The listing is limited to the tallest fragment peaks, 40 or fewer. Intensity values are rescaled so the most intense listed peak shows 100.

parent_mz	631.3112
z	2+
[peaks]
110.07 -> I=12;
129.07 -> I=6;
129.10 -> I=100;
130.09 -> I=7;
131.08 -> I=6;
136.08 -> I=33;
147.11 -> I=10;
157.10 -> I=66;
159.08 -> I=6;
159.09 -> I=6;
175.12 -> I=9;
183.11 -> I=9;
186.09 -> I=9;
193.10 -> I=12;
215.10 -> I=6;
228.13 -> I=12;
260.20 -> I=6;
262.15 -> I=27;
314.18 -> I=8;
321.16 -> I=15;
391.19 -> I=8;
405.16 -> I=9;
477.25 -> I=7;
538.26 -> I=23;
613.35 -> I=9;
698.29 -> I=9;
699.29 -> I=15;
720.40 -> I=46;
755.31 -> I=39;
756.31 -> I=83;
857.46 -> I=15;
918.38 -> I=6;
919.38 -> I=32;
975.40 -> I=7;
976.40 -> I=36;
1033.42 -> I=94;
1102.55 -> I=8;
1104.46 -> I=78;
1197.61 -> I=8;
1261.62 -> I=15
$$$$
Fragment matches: 175.12 [y1 +R]; 720.40 [y6]; 857.46 [y7 +H]; 405.16 [b3 +M[Oxidation]AW]; 1261.62 [precursor]; 110.07 [Imm-H]; 159.09 [Imm-W]
Leading candidate: M[Oxidation]AWHPVTFTR (good)
Mods: oxidation on M1
Chemical formula: C58H84N16O14S
Mass error: +0.4 ppm
Share of listed intensity explained: 12%
Bonds covered: 3 of 9
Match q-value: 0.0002
Protein: succinate dehydrogenase (sdhA, A0A060HMQ1)
Organism: Nitrososphaera viennensis
Neutral mass: 1260.608 Da

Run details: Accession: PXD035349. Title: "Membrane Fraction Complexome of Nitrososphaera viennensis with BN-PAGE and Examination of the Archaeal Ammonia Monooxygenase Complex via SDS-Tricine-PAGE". Organism of origin: Nitrososphaera viennensis EN76. Membrane fractions were isolated by ultracentrifugation, solubilised with DDM and separated by 3-12% BN-PAGE or 15% SDS-Tricine-PAGE. Gel bands were reduced, alkylated and digested with trypsin, chymotrypsin or GluC, then desalted on C18 StageTips. Analysis by nanoLC-MS/MS on a Q Exactive HF-X with HCD. The sample: strain: EN76; material: membrane fraction; medium: freshwater medium with ammonium chloride and pyruvate; setting: continuous bioreactor culture; extract: n-dodecyl-beta-D-maltoside solubilised membrane proteins, gel bands. Peptides were produced with trypsin as the protease. Fragment m/z values are singly charged equivalents where a charge could be assigned, and as recorded otherwise.